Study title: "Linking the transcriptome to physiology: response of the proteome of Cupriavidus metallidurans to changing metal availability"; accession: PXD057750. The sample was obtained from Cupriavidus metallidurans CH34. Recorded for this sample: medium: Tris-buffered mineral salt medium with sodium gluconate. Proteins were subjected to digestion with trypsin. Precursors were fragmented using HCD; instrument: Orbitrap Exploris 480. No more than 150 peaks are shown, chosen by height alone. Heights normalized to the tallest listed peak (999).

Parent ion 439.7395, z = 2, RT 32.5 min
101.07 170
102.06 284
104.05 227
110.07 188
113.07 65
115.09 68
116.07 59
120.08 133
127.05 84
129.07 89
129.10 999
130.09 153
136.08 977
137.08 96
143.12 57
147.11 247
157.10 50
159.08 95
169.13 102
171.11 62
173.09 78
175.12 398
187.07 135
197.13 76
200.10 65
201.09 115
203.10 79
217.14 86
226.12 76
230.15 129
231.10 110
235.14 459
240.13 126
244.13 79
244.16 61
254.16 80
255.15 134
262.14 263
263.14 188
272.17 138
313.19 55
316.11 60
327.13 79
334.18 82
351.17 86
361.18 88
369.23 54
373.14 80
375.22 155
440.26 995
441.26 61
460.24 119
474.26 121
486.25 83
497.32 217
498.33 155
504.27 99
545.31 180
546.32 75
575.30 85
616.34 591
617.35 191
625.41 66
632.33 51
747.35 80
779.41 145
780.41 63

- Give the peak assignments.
  y1 (175.12), y3 (361.18), y4 (474.26), y5 (545.31), y6 (616.34), y7 (779.41), b2 (263.14), b3 (334.18), a2 (235.14), immonium E (102.06), immonium Y (136.08), immonium Y M+1 (137.08), y7 M+1 (780.41)

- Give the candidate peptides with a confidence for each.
  VYAALGER (confidence 99%)
Looks chimeric with: TKTEIGDAEIDK, charge 3, m/z 440.56; its peaks: y1 (147.11), b2 (230.15), y2 (262.14), y3 (375.22), b4 (460.24), y5 (575.30), y7 (747.35)